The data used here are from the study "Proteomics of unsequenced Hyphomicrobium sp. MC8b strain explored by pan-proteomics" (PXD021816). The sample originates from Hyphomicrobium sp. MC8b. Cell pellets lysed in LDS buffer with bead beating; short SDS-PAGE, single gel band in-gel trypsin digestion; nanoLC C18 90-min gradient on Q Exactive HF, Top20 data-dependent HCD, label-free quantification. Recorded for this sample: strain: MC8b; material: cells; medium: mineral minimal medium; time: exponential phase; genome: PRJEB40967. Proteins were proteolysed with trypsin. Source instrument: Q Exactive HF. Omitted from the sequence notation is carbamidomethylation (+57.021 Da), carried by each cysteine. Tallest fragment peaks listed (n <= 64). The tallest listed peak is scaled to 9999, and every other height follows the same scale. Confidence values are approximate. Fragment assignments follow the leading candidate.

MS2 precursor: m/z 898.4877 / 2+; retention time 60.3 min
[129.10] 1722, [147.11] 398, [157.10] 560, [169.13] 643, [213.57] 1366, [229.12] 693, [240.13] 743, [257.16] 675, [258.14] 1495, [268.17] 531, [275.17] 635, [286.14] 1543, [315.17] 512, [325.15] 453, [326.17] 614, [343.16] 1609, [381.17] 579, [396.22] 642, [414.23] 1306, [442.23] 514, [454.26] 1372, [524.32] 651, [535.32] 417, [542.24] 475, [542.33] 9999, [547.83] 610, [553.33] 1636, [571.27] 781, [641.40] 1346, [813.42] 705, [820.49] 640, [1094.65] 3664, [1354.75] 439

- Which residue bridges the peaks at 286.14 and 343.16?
  For a gap of 57.02, the match is glycine (G), with residue mass 57.02.

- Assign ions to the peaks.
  {"147.11": "y1 +K", "275.17": "y2 +Q", "542.33": "y5 +PGI", "641.40": "y6 +V", "1094.65": "y10", "547.83": "y10(2+)", "1354.75": "y12 +EM", "286.14": "b3 +GDL", "343.16": "b4 +G", "442.23": "b5 +V", "571.27": "b6 +E", "129.10": "y1-H2O", "257.16": "y2-H2O", "325.15": "b4-H2O", "258.14": "a3", "315.17": "a4", "414.23": "a5", "157.10": "internal GV", "229.12": "internal DL", "268.17": "internal PGI", "326.17": "internal PVE", "396.22": "internal PGIQ", "454.26": "internal PVEK", "553.33": "internal PVEKV"}

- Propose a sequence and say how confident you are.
  GDLGVEMPVEKVPGIQK
Confidence: 0.99